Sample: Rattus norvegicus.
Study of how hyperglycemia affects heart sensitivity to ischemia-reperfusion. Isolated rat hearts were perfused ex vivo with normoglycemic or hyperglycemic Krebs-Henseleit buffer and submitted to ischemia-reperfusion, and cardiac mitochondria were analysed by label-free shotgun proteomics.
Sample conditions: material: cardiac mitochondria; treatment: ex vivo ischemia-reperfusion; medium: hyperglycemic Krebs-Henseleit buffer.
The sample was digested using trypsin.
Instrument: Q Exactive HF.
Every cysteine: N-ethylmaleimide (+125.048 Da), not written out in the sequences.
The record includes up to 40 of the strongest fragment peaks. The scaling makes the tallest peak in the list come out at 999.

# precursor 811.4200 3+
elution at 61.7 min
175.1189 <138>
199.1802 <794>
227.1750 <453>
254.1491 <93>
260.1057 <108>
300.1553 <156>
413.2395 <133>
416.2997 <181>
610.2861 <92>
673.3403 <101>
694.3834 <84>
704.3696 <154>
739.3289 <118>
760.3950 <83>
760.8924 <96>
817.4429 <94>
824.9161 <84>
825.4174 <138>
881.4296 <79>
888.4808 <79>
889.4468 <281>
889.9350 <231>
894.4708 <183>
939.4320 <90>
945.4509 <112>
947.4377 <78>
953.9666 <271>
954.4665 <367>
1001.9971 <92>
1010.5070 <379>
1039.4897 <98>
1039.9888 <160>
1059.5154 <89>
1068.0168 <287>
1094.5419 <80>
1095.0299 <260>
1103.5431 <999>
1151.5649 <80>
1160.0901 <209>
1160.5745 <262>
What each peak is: 416.2997: y3; 694.3834: y5; 894.4708: y7; 760.3950: y12++; 824.9161: y13++; 889.4468: y14++; 953.9666: y15++; 1010.5070: y16++; 1068.0168: y17++; 1103.5431: y18++; 1160.0901: y19++; 227.1750: b2; 413.2395: b4; 945.4509: y15-NH3++; 1001.9971: y16-NH3++; 1059.5154: y17-NH3++; 1094.5419: y18-H2O++; 1095.0299: y18-NH3++; 1151.5649: y19-NH3++; 760.8924: b13-H2O++; 199.1802: a2; 300.1553: internal LAD; 825.4174: y13++ 13C; 954.4665: y15++ 13C
Candidate: ILADLEEENRNLQAEYDRLK 0.99
Mods: none
Calculated mass: 2431.2343 Da
Explained intensity: 75%
Backbone bonds with an ion: 11 of 19
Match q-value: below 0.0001
From protein: Dystrophin (Dmd, P11530)
Location: 3501-3520
Protein's organism: Rattus norvegicus
Precursor neutral mass: 2431.238 Da